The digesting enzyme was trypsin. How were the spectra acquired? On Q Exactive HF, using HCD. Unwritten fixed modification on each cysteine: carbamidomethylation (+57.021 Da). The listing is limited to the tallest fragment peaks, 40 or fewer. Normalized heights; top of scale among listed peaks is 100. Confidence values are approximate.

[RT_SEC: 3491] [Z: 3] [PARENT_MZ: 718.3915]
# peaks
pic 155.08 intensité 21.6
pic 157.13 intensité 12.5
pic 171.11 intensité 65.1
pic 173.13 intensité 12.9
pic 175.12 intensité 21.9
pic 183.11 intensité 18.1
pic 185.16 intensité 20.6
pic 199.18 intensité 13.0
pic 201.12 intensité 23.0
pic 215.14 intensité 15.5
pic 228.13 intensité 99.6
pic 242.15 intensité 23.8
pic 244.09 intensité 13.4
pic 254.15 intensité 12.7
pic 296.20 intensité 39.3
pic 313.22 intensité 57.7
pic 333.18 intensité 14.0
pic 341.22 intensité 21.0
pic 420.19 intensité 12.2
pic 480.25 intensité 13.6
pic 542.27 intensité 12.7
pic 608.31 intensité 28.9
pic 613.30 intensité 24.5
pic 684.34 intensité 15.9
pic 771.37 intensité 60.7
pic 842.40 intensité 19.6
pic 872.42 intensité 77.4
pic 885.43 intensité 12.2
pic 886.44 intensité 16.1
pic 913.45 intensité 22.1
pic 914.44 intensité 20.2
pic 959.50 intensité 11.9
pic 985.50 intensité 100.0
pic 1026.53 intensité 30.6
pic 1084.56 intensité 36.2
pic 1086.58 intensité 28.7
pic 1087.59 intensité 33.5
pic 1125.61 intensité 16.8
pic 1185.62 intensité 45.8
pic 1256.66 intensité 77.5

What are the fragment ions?
175.12 y1, 542.27 y4, 613.30 y5, 684.34 y6, 771.37 y7, 872.42 y8, 985.50 y9, 1084.56 y10, 1185.62 y11, 1256.66 y12, 171.11 b2, 228.13 b3, 341.22 b4, 313.22 a4, 173.13 internal TV-CO, 183.11 internal TV-H2O, 201.12 internal TV, 215.14 internal LT, 242.15 internal AGI, 244.09 internal DAG

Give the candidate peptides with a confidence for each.
VAGILTDAGVATVITSAATHER
Posterior probability: 99%
Close rivals: -

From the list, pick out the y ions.
y1, y4, y5, y6, y7, y8, y9, y10, y11 and y12.

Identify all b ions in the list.
b2, b3 and b4.

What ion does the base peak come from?
The peak at m/z 985.50 is assigned to y9, which represents the last 9 residues (ITSAATHER), charge 1+.